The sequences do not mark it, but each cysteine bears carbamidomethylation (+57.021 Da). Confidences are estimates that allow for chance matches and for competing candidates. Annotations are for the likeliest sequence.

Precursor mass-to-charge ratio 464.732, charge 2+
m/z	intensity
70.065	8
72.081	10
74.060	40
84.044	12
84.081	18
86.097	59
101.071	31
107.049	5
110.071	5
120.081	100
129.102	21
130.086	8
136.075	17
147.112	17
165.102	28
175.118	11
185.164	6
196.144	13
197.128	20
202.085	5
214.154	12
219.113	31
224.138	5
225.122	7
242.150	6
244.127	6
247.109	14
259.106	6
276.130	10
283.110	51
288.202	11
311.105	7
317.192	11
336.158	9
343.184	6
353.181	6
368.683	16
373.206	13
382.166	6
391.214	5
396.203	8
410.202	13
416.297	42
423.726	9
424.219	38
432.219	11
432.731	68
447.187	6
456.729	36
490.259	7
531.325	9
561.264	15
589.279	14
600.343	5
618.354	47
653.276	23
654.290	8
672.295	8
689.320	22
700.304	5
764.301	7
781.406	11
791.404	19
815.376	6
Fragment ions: 147.112 y1, 416.297 y3, 531.325 y4, 618.354 y5, 391.214 y6²⁺, 311.105 b2, 129.102 y1-H2O, 130.086 y1-NH3, 600.343 y5-H2O, 247.109 b2-CH4SO, 283.110 a2, 432.731 p-CH4SO²⁺, 84.081 immonium K-NH3, 86.097 immonium L/I, 136.075 immonium Y
Suggested sequence: M[Oxidation]YSDLRK, 99%
Modified residues: oxidation on M1; Elemental formula: C39H65N11O13S; Theoretical neutral mass: 927.4484 Da; Share of listed intensity explained: 35%; Bonds covered: 5 of 6; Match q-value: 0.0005; Species: Homo sapiens; Neutral mass: 927.449 Da

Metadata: The sample was taken from Homo sapiens. Sample conditions: strain: M9-ENL1; material: cell lysate; extract: neutravidin pull-down with biotinylated micheliolide probe. Peptides were produced with trypsin as the protease. Which instrument and fragmentation? Q Exactive Plus and HCD.